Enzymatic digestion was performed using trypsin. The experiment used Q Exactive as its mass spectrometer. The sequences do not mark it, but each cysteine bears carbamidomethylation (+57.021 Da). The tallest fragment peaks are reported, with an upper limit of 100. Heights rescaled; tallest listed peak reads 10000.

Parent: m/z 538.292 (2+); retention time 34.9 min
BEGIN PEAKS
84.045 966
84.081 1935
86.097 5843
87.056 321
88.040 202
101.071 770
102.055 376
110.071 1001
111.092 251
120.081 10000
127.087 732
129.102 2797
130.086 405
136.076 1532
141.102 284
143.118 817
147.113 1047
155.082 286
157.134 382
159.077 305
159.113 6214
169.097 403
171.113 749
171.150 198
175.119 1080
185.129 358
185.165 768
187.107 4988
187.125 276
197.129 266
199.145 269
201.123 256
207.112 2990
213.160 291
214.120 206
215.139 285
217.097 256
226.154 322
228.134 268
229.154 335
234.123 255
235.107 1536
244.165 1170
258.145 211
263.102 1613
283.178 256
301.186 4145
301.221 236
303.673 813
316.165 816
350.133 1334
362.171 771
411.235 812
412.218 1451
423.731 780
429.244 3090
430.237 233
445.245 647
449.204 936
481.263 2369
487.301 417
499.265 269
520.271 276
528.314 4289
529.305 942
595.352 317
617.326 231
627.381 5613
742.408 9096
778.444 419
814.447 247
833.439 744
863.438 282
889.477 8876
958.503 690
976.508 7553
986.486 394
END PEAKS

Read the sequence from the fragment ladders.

The precursor sits at m/z 538.292 with charge 2+, so the neutral mass is 1074.569 Da.

The y series goes from the C-terminus, and its starting value is water plus a proton (19.018):
y1 147.113: +128.095 = K
y2 244.165: +97.052 = P
y3 301.186: +57.021 = G
y4 429.244: +128.058 = Q
y5 528.314: +99.070 = V
y6 627.381: +99.067 = V
y7 742.408: +115.027 = D
y8 889.477: +147.069 = F
y9 976.508: +87.031 = S
MH+ exceeds the last y ion by 99.07, corresponding to V

From a start of one proton (1.007), the b ions read from the N-terminal end:
b2 187.107: +186.100 = a gap consistent with S + V
b4 449.204: +262.097 = a gap consistent with D + F, or M + M

With a calculated mass of 1074.571 Da, VSFDVVQGPK is the matched peptide.

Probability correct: 99%
Explained peaks: immonium Q-NH3 = 84.05, immonium K-NH3 = 84.08, immonium D = 88.04, immonium Q = 101.07, immonium F = 120.08, int(GP-CO) = 127.09, y1-H2O = 129.10, y1-NH3 = 130.09, y1 = 147.11, int(GP) = 155.08, a2 = 159.11, b2-H2O = 169.10, int(VV-CO) = 171.15, b2 = 187.11, int(VV) = 199.15, int(SF-CO) = 207.11, int(SF-H2O) = 217.10, y2-H2O = 226.15, int(VQ) = 228.13, int(SF) = 235.11, y2 = 244.17, int(FD) = 263.10, y3-H2O = 283.18, y3 = 301.19, b3-H2O = 316.17, int(SFD) = 350.13, int(FDV) = 362.17, y4-H2O = 411.24, y4-NH3 = 412.22, y4 = 429.24, y8 2+ = 445.25, b4 = 449.20, y5 = 528.31, y6 = 627.38, y7 = 742.41, y8 = 889.48, y9-H2O = 958.50, y9 = 976.51